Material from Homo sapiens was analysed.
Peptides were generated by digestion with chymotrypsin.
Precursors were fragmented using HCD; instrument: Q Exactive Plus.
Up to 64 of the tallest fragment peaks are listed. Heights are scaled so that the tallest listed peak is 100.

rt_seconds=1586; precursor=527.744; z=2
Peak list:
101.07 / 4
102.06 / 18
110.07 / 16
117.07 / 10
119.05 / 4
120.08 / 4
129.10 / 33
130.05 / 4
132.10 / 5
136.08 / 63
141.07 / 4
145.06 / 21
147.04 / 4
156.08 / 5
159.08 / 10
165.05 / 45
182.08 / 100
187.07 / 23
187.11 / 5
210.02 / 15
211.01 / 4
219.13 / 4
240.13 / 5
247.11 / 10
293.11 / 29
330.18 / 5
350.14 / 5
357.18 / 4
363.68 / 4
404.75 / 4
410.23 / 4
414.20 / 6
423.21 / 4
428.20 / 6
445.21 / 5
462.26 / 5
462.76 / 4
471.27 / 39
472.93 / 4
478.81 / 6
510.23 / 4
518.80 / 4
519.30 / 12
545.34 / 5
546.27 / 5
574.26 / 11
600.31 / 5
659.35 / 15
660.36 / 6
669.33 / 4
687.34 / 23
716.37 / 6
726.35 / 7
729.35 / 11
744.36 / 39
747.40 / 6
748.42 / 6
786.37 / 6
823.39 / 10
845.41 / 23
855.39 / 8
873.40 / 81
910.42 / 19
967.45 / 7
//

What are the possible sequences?
SGSGRELGEY, probability 99%

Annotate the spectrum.
182.08: y1, 823.39: y7, 910.42: y8, 967.45: y9, 145.06: b2, 445.21: b5, 574.26: b6, 687.34: b7, 744.36: b8, 873.40: b9, 293.11: y2-H2O, 350.14: y3-H2O, 669.33: b7-H2O, 726.35: b8-H2O, 363.68: b8-H2O^2, 855.39: b9-H2O, 428.20: b9-H2O^2, 117.07: a2, 659.35: a7, 716.37: a8, 845.41: a9, 159.08: int(GE-CO), 187.07: int(GE), 102.06: immonium E, 136.08: immonium Y

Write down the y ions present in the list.
y1, y7, y8 and y9.

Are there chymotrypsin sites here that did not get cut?
1 missed, following L7.

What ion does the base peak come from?
At m/z 182.08 the ion is y1, which denotes the last residue (Y), charge 1+.